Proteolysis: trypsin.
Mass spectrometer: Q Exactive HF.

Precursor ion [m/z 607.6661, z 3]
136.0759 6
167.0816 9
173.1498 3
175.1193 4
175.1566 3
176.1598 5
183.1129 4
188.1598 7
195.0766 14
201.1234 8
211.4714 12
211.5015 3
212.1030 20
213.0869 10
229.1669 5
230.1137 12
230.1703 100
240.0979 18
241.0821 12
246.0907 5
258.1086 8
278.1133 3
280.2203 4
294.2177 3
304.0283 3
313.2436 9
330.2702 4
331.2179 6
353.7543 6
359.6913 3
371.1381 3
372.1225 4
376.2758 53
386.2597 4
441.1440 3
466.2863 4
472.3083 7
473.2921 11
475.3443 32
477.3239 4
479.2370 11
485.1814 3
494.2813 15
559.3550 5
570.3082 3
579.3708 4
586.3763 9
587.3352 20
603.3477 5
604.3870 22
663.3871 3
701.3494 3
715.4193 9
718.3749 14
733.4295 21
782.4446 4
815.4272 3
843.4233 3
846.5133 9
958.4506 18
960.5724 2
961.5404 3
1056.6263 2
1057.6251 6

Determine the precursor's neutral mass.
With 1.00728 as the proton mass, (m/z − 1.00728) × 3 = 1819.976 Da.

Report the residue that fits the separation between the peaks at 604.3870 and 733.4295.
They sit 129.0425 apart, and that matches glutamate (E) (residue mass 129.0426).

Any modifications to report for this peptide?
Yes, a TMT 6/10/11-plex tag on K5 and a TMT 6/10/11-plex tag on K11.

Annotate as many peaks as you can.
376.2758 y1
475.3443 y2
604.3870 y3
733.4295 y4
846.5133 y5
961.5404 y6
782.4446 y9^2
258.1086 b2
586.3763 y3-H2O
715.4193 y4-H2O
240.0979 b2-H2O
241.0821 b2-NH3
371.1381 b3-H2O
372.1225 b3-NH3
485.1814 b4-H2O
843.4233 b5-NH3
958.4506 b6-NH3
479.2370 b6-H2O^2
230.1137 a2
246.0907 internal MN
472.3083 internal NK(tmt)
473.2921 internal K(tmt)D
587.3352 internal NK(tmt)D
603.3477 internal MNK(tmt)
718.3749 internal MNK(tmt)D
230.1703 intact tag

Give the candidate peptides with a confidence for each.
  QEMNK(tmt)DLEEVK(tmt): very strong

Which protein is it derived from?
Apolipoprotein A-I (Apoa1, Q00623), residues 107 to 117.